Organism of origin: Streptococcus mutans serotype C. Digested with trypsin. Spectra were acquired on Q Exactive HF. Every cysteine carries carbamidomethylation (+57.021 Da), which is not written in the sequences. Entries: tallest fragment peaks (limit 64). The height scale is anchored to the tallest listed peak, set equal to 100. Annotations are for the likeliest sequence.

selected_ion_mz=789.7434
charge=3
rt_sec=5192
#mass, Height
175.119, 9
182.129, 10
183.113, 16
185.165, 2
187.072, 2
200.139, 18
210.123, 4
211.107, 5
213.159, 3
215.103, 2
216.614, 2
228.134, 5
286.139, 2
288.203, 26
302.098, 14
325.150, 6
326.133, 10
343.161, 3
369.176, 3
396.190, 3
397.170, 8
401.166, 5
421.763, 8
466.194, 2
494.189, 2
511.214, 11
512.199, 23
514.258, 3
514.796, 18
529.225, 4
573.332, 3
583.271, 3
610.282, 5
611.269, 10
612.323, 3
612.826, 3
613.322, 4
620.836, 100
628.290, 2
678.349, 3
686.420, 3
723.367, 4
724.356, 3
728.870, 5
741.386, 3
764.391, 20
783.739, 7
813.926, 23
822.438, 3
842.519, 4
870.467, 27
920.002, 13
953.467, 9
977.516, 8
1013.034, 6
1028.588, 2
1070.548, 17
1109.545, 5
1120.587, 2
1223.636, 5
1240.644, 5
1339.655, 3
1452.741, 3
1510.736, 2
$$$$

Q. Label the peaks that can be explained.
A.
m/z 175.119: y1 +R
m/z 288.203: y2 +I
m/z 573.332: y5 +GVE
m/z 686.420: y6 +L
m/z 842.519: y7 +R
m/z 421.763: y7++
m/z 1028.588: y9 +AD
m/z 514.796: y9++
m/z 620.836: y11++ +PD
m/z 678.349: y12++ +D
m/z 728.870: y13++ +T
m/z 764.391: y14++ +A
m/z 813.926: y15++ +V
m/z 870.467: y16++ +L
m/z 920.002: y17++ +V
m/z 977.516: y18++ +D
m/z 1013.034: y19++ +A
m/z 1070.548: y20++ +D
m/z 228.134: b2 +QV
m/z 343.161: b3 +D
m/z 529.225: b5 +AD
m/z 628.290: b6 +V
m/z 1223.636: y11-NH3
m/z 612.323: y11-NH3++
m/z 1510.736: y14-NH3
m/z 210.123: b2-H2O
m/z 211.107: b2-NH3
m/z 325.150: b3-H2O
m/z 326.133: b3-NH3
m/z 396.190: b4-H2O
m/z 397.170: b4-NH3
m/z 511.214: b5-H2O
m/z 512.199: b5-NH3
m/z 610.282: b6-H2O
m/z 611.269: b6-NH3
m/z 723.367: b7-H2O
m/z 724.356: b7-NH3
m/z 822.438: b8-H2O
m/z 1109.545: b11-H2O
m/z 200.139: a2
m/z 783.739: parent-H2O+++
m/z 185.165: int(VL-CO)
m/z 187.072: int(DA)
m/z 213.159: int(VL)
m/z 215.103: int(VD)
m/z 286.139: int(VDA)
m/z 302.098: int(DAD)
m/z 401.166: int(VDAD)
m/z 612.826: y11-NH3++ isotope
m/z 613.322: y11-NH3++ 2nd isotope

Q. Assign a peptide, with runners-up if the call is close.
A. {"QVDADVLVATDPDADRLGVEIR": "99%"}

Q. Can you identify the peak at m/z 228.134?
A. It is b2 at m/z 228.134: the first 2 residues (QV), charge 1+.

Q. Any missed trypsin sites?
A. Cleavage did not occur after R16; the total is 1.

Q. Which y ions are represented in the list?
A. y1, y2, y5, y6, y7, y9, y11, y12, y13, y14, y15, y16, y17, y18, y19 and y20.

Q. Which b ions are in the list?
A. b2, b3, b5 and b6.